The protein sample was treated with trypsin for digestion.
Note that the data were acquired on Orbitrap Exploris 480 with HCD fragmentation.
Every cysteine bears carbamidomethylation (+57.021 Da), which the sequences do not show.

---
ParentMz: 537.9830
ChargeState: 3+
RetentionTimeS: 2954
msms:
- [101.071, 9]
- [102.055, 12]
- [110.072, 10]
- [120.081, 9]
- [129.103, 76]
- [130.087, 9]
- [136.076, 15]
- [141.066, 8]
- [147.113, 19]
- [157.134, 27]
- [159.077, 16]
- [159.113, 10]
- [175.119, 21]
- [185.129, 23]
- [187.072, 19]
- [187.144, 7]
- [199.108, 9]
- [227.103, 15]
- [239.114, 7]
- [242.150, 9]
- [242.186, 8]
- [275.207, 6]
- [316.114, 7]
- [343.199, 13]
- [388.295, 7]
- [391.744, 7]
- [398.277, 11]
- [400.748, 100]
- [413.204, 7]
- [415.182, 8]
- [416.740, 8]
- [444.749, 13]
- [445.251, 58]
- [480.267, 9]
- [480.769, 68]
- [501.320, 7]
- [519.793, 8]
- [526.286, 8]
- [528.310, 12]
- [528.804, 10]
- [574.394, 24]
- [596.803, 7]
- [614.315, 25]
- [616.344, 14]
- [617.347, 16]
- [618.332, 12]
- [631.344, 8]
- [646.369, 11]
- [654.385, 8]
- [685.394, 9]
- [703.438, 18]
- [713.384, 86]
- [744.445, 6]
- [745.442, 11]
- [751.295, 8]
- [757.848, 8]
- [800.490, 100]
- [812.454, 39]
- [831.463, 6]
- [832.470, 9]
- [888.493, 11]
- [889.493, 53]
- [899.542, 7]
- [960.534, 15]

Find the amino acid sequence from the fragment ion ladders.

The 3+ precursor ion, m/z 537.9830, has neutral mass 1610.927 Da.

y ladder, read from the C-terminal end, beginning with water plus a proton (19.018):
y1 147.113: +128.095 = K
y2 275.207: +128.094 = K
y3 388.295: +113.088 = L/I
y 574.394: +186.099 = a mass that would fit W, or S + V
y 703.438: +129.044 = E
y 800.490: +97.052 = P
Difference between MH+ and the last y ion: 811.44 = an unread stretch

Take a proton (1.007) as the start and read the b series from the N-terminus:
b 187.072: +186.065 = a mass that would fit W, or A + D, or E + G
b 316.114: +129.042 = E
b 415.182: +99.068 = V
b 614.315: +199.133 = a mass that would fit A + K
b 713.384: +99.069 = V
b 812.454: +99.070 = V

Reading, N- to C-terminus: {186.065}EV{199.133}VVPE{186.099}LKK (unresolved stretches are given as masses). I and L are not distinguished.

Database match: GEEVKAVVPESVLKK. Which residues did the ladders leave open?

GE weighs 186.064, for the gap of 186.065.
KA weighs 199.132, for the gap of 199.133.
SV weighs 186.100, for the gap of 186.099.
The whole peptide comes to 1610.924 Da, against 1610.927 measured.

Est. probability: 99%
Peak identities:
y7++ 400.748
y7 800.490
b7 713.384
y1-H2O 129.103
b8 812.454
b6 614.315
y5 574.394
b2 187.072
y1 147.113
y6 703.438
a2 159.077
int PE 227.103
imm E 102.055
int VKAV 398.277
int PE-CO 199.108
y1-NH3 130.087
a7 685.394
b4 415.182
int LK 242.186
int PESVLK 654.385
int PESVL 526.286
y3 388.295
b3 316.114
int VPES 413.204
y7-H2O++ 391.744
y2 275.207